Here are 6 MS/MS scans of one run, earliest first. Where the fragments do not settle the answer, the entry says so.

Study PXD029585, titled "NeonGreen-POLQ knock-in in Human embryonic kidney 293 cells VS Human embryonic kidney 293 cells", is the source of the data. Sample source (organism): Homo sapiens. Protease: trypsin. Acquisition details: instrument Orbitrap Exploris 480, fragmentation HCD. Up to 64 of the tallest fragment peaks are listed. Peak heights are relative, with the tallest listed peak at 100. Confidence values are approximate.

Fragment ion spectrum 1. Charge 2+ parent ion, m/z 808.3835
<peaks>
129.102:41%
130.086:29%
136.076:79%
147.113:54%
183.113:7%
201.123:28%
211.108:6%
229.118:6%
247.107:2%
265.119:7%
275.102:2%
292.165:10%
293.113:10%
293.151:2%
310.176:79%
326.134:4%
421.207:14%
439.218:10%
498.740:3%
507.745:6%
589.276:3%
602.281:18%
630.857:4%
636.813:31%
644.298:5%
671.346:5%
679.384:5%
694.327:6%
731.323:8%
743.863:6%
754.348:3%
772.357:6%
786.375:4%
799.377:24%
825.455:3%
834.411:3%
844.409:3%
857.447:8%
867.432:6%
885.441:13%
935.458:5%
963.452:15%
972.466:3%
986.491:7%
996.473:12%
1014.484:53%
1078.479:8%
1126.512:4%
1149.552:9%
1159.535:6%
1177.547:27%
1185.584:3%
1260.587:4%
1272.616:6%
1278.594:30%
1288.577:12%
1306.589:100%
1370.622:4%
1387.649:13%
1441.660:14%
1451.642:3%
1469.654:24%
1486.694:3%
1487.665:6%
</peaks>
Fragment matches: 147.11 is y1, 310.18 is y2, 439.22 is y3, 602.28 is y4, 731.32 is y5, 844.41 is y6, 972.47 is y7, 1185.58 is y9, 1272.62 is y10, 636.81 is y10++, 1387.65 is y11, 694.33 is y11++, 743.86 is y12++, 229.12 is b2, 644.30 is b6, 772.36 is b7, 885.44 is b8, 1014.48 is b9, 507.75 is b9++, 1177.55 is b10, 589.28 is b10++, 1306.59 is b11, 1469.65 is b12, 129.10 is y1-H2O, 130.09 is y1-NH3, 292.17 is y2-H2O, 293.15 is y2-NH3, 421.21 is y3-H2O, 1370.62 is y11-NH3, 211.11 is b2-H2O, 326.13 is b3-H2O, 754.35 is b7-H2O, 867.43 is b8-H2O, 996.47 is b9-H2O, 498.74 is b9-H2O++, 1159.54 is b10-H2O, 1288.58 is b11-H2O, 1451.64 is b12-H2O, 201.12 is a2, 857.45 is a8, 986.49 is a9, 1149.55 is a10, 1278.59 is a11, 1441.66 is a12, 799.38 is prec-H2O++, 265.12 is internal EY-CO, 275.10 is internal EY-H2O, 293.11 is internal EY, 136.08 is imm Y
Candidate sequences: {"EVDSGRQIEYEYK": "99%"}
Error: -0.1 ppm
Share of listed intensity explained: 92%
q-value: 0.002
Protein: Lamin-B1 (LMNB1, P20700)

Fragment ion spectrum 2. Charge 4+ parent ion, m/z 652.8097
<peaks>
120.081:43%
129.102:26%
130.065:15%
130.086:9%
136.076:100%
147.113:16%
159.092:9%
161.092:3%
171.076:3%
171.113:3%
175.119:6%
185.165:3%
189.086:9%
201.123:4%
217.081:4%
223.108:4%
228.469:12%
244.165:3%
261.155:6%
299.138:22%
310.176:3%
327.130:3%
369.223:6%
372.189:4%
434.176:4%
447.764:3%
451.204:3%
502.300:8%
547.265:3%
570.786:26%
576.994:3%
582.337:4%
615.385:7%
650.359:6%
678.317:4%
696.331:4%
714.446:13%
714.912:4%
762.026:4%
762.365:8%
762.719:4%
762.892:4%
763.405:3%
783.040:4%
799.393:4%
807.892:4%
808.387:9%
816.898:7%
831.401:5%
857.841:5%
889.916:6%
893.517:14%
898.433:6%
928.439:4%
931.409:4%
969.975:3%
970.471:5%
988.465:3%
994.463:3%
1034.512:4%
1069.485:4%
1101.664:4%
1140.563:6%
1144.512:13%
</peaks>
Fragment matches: -
Candidate sequences: no peptide assigned

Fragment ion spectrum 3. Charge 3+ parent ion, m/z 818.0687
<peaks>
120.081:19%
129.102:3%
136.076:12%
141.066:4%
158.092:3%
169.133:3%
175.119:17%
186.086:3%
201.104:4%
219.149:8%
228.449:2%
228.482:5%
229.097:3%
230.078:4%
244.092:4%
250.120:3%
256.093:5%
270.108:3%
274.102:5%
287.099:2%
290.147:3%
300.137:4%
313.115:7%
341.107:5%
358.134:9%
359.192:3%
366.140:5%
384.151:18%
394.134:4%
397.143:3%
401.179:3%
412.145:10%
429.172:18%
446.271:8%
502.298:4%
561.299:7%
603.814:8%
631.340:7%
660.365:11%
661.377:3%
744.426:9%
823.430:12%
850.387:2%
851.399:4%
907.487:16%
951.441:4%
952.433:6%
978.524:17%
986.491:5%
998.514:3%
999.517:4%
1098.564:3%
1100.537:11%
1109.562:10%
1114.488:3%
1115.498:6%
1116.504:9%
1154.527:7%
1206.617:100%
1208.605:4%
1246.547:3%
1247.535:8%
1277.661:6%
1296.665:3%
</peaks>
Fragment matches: 129.10 is y1-H2O, 120.08 is imm F, 136.08 is imm Y
Candidate sequences: {"QQNEKEPQTKLHQQFEM[Oxidation]YK as its M+2 isotope": "60%"}

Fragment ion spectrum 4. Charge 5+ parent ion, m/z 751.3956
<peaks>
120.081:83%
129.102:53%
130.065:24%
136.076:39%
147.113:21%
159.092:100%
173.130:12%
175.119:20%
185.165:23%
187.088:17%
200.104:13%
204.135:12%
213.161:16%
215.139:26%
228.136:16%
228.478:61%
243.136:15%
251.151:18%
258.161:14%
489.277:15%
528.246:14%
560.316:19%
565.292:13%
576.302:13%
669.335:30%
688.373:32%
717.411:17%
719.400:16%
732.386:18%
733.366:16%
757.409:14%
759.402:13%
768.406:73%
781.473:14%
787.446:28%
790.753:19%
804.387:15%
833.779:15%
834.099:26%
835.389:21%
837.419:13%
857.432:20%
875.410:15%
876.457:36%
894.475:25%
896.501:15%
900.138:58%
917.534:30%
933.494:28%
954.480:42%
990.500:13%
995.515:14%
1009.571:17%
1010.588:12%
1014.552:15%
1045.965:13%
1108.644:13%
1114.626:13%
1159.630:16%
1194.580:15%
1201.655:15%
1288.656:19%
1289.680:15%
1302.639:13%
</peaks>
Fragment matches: 147.11 is y1, 781.47 is y6, 896.50 is y7, 1009.57 is y8, 1108.64 is y9, 790.75 is y21+++, 833.78 is y22+++, 876.46 is y23+++, 900.14 is y24+++, 251.15 is b2, 669.34 is b6, 768.41 is b7, 954.48 is b8, 129.10 is y1-H2O, 733.37 is b13-NH3++, 120.08 is imm F, 159.09 is imm W
Candidate sequences: {"LHVGDFVWVAQETNPRDPANPGELVLDHIVERK as its M+2 isotope": "85%"}
Share of listed intensity explained: 41%
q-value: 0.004
Protein: Structure-specific endonuclease subunit MUS81 (MUS81, Q96NY9)

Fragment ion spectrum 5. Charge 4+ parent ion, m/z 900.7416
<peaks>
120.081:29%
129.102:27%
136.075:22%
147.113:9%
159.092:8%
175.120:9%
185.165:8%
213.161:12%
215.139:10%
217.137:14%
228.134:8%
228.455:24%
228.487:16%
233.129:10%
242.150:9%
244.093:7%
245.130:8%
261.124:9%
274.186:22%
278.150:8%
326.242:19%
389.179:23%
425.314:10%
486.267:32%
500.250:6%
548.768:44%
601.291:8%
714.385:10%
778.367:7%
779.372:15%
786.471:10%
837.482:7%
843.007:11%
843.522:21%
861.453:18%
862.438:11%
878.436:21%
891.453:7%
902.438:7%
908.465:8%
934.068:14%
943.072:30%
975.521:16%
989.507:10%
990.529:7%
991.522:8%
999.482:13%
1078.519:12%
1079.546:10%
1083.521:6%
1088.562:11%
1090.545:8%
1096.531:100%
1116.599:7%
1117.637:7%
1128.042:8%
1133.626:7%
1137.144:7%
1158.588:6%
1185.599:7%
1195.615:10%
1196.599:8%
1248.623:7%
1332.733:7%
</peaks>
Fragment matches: 147.11 is y1, 902.44 is y7, 999.48 is y8, 500.25 is y8++, 1096.53 is y9, 548.77 is y9++, 1195.62 is y10, 213.16 is b2, 326.24 is b3, 425.31 is b4, 786.47 is b14++, 843.01 is b15++, 943.07 is b17++, 1137.14 is b20++, 129.10 is y1-H2O, 1078.52 is y9-H2O, 1079.55 is y18-NH3++, 934.07 is b17-H2O++, 185.17 is a2, 233.13 is internal PY-CO, 261.12 is internal PY, 120.08 is imm F, 136.08 is imm Y
Candidate sequences: {"LVLVKPLGDRGYLFLLSPYQMVPPYEYQTAK as its M+1 isotope": "90%"}
Share of listed intensity explained: 48%
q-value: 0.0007
Protein: Protein TASOR (TASOR, Q9UK61)

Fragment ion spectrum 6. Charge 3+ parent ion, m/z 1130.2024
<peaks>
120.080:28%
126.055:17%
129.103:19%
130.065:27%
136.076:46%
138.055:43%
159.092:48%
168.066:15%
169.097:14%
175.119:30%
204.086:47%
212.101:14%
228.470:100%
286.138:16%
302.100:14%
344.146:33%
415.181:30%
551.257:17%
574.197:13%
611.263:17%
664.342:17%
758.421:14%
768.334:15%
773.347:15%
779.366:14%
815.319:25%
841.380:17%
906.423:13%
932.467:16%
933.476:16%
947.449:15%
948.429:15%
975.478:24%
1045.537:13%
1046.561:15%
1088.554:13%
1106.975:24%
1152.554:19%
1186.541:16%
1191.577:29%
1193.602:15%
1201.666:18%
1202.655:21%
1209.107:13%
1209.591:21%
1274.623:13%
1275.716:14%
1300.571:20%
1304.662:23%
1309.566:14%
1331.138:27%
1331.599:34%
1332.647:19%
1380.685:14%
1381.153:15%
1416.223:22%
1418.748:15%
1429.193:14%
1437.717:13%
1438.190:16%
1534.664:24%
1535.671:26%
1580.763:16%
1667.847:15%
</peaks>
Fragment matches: 175.12 is y1, 975.48 is y8, 1088.55 is y9, 1191.58 is y10, 1304.66 is y11, 1667.85 is y14, 1152.55 is y20++, 1209.11 is y21++, 1331.14 is y23++, 344.15 is b3, 415.18 is b4, 1429.19 is y25-NH3++, 611.26 is b6-NH3, 286.14 is internal DAV, 302.10 is internal DDA, 136.08 is imm Y
Candidate sequences: {"LDDAVNVDEIMTDTSTSYLLCISENKENVR as its M+1 isotope": "85%", "LDDAVN[Deamidated]VDEIMTDTSTSYLLCISENKENVR": "5%"}
The extra dalton could be deamidation or an isotope peak.
Share of listed intensity explained: 26%
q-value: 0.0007
Protein: DNA mismatch repair protein Msh3 (MSH3, P20585)